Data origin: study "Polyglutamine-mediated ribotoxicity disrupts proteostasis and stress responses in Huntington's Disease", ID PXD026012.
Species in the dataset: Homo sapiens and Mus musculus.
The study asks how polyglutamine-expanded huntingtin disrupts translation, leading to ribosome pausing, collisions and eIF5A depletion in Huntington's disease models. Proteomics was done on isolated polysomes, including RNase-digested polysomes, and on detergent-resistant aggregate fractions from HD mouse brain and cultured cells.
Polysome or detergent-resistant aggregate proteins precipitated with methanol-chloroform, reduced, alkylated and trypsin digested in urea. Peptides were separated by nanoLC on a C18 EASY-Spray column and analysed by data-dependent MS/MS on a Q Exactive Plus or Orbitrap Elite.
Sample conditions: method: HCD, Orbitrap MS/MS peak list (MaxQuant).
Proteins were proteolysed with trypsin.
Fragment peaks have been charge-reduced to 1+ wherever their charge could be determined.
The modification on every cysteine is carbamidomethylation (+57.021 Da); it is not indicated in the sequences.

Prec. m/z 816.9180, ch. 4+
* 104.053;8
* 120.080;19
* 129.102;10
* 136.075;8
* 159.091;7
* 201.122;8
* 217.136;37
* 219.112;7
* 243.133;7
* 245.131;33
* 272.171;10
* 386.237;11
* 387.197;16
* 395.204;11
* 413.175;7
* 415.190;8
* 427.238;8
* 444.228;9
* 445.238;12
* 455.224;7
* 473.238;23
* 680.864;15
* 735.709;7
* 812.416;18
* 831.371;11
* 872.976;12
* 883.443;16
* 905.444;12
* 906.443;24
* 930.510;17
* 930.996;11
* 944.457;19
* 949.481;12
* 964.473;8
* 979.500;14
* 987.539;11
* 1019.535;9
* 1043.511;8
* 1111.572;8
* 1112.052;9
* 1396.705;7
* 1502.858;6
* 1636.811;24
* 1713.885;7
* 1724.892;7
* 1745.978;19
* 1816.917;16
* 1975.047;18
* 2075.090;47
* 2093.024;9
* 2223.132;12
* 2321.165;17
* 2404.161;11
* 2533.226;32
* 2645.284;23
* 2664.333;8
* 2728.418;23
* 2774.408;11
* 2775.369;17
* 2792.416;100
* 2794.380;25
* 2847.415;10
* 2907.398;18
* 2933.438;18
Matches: {"MLLDPM[+15.9949]GGIVM[+15.9949]TNDGNAILREIQVQHPAAK": "strong, 90%"}
Formula: C139H234N40O44S3
Calculated monoisotopic mass: 3263.6465 Da
Intensity explained: 49%
Bonds covered: 11 of 29
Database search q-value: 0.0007
Measured neutral mass: 3263.643 Da
Order not shown by the fragments: M1-L2, P5-G8, D14-A17, I18-H26, P27-K30
Ions assigned: y26 = 2792.416, y19 = 2075.090, a2 = 217.136, b2 = 245.131, y26-CH4SO = 2728.418, b4 = 473.238, b9 = 944.457, y27 = 2907.398, precursor-H2O(4+) = 812.416, y21 = 2321.165, y26-NH3 = 2775.369, y17(2+) = 930.510, b8 = 831.371, y26-H2O = 2774.408, y4 = 386.237, y18(2+) = 987.539, y1-H2O = 129.102, Imm-M = 104.053, y2-NH3 = 201.122, y20(2+) = 1111.572, b10 = 1043.511, b4-H2O = 455.224, y26(2+) = 1396.705, int EI = 243.133, y13 = 1502.858